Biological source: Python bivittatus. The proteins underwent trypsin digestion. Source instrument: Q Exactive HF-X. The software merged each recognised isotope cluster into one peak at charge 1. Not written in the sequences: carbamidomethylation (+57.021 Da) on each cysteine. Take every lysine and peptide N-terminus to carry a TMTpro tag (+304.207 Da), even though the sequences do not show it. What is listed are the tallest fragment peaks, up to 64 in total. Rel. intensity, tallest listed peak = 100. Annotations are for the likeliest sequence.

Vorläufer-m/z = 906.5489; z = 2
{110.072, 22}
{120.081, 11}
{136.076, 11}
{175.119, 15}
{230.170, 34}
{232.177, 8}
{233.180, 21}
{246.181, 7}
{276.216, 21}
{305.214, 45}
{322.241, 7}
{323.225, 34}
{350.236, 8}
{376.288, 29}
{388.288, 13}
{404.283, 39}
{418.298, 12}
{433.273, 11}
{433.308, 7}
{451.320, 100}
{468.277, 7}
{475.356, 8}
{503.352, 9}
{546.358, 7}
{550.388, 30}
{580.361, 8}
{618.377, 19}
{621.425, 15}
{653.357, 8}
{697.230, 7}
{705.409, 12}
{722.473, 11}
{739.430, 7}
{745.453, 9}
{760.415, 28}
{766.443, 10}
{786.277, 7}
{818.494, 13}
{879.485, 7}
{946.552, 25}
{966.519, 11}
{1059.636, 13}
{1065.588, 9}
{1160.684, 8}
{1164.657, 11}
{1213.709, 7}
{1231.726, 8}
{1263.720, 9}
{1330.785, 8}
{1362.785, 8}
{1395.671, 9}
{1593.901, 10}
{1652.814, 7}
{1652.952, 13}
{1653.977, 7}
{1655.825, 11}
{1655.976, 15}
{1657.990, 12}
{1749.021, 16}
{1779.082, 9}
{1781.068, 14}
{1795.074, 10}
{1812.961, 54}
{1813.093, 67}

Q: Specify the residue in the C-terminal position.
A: Lysine, written K.

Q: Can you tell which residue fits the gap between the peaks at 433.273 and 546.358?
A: The difference is 113.085, which corresponds to leucine or isoleucine (L/I), residue mass 113.084.

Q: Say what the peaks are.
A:
m/z 451.320: y1+
m/z 550.388: y2+
m/z 433.273: b1+
m/z 546.358: b2+
m/z 745.453: b4+
m/z 433.308: y1-H2O+
m/z 1362.785: y9-NH3+
m/z 120.081: imm F
m/z 305.214: whole tag

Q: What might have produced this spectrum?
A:
  QIAQLQEFVK, 98%

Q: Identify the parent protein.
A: Syntaxin-5 (STX5, A0A9F2RA36), residues 147 to 156.

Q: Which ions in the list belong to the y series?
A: y1 and y2.

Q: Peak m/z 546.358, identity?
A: Peak at m/z 546.358, assigned b2+: the first 2 residues (QI), charge 1+.